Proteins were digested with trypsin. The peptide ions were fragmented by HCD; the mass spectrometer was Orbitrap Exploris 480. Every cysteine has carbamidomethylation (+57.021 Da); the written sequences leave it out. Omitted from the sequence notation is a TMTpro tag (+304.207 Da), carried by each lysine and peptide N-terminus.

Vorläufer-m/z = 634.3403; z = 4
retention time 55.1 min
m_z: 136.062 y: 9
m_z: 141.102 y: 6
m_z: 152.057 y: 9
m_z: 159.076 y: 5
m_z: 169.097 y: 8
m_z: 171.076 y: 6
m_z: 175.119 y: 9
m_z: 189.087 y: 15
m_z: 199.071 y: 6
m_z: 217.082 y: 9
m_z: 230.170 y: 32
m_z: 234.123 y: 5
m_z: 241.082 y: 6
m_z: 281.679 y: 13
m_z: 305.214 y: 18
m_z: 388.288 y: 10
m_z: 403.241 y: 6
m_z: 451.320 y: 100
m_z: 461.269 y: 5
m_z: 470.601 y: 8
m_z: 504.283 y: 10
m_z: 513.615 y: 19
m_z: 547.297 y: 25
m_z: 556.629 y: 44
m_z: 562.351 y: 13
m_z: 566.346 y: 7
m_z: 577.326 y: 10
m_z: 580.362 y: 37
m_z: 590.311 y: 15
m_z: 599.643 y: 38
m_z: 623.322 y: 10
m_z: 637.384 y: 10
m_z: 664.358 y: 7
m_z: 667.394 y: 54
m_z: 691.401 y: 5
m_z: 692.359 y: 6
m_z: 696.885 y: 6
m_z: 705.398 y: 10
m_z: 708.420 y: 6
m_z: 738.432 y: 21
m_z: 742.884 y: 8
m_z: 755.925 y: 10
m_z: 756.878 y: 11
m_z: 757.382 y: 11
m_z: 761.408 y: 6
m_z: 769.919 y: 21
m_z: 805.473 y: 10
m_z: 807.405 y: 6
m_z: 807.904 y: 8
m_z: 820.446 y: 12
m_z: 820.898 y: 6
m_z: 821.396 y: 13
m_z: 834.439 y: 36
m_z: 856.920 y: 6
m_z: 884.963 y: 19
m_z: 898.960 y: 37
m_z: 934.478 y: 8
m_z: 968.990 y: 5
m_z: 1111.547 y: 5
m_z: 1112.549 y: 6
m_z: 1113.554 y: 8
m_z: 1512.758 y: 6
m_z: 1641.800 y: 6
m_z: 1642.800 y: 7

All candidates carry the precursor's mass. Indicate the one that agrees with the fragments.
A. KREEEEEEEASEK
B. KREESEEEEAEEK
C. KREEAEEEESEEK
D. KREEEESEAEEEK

Answer: A, KREEEEEEEASEK.

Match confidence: confident, 99%
Peaks accounted for: 159.076 int(AS), 189.087 int(SE-CO), 199.071 int(SE-H2O), 217.082 int(SE), 281.679 y2-H2O(2+), 305.214 tag ion, 451.320 y1, 470.601 b6(3+), 513.615 b7(3+), 556.629 b8(3+), 562.351 y2-H2O, 580.362 y2, 599.643 b9(3+), 623.322 b10(3+), 667.394 y3, 696.885 b6-NH3(2+), 705.398 b6(2+), 738.432 y4, 761.408 b7-NH3(2+), 769.919 b7(2+), 834.439 b8(2+), 898.960 b9(2+), 934.478 b10(2+), 968.990 b11-H2O(2+)
Apparently also in the isolation window: GSGASSGDTAPAADK/3 at m/z 634.00, with 566.346 y2, 577.326 b4, 637.384 y3, 664.358 b5, 708.420 y4, 805.473 y5